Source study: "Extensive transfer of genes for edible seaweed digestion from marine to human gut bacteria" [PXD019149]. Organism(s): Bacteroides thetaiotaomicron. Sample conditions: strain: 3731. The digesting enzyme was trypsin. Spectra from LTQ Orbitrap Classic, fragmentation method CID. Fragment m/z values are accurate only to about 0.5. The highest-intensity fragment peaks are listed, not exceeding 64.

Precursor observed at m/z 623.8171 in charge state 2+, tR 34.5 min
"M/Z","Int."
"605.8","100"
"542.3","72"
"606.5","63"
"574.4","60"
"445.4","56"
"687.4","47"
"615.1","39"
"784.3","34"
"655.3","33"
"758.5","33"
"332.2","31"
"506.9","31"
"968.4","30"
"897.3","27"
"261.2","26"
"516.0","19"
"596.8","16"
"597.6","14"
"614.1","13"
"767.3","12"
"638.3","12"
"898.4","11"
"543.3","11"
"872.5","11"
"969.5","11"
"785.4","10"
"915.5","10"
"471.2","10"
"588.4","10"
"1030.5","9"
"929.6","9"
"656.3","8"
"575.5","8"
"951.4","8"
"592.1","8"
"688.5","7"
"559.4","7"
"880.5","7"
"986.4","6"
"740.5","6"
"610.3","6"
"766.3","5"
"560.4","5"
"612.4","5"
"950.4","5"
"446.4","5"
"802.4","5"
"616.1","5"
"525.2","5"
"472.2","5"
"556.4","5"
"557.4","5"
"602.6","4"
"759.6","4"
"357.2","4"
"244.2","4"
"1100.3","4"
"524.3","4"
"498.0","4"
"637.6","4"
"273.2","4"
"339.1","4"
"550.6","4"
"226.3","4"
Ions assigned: 542.3: b6-H2O, 574.4: y5, 445.4: y4, 687.4: y6, 615.1: precursor-H2O²⁺, 655.3: b7-H2O, 758.5: y7, 332.2: y3, 261.2: y2, 516.0: y10²⁺, 543.3: b6-H2O+i, 872.5: y8, 915.5: b9, 471.2: b5-H2O, 1030.5: y10, 929.6: y9, 575.5: y5+i, 688.5: y6+i, 559.4: y11²⁺, 986.4: b10, 740.5: y7-H2O, 446.4: y4+i, 802.4: b8, 556.4: y5-H2O, 759.6: y7+i, 357.2: b4-H2O, 244.2: y2-NH3
Matches:
* ESTGNALELANK (prob. 99%)
Chemical formula: C51H87N15O21
Theoretical neutral mass: 1245.6201 Da
Mass error: -0.4 ppm
Backbone bonds with an ion: 10 of 11
Measured neutral mass: 1245.620 Da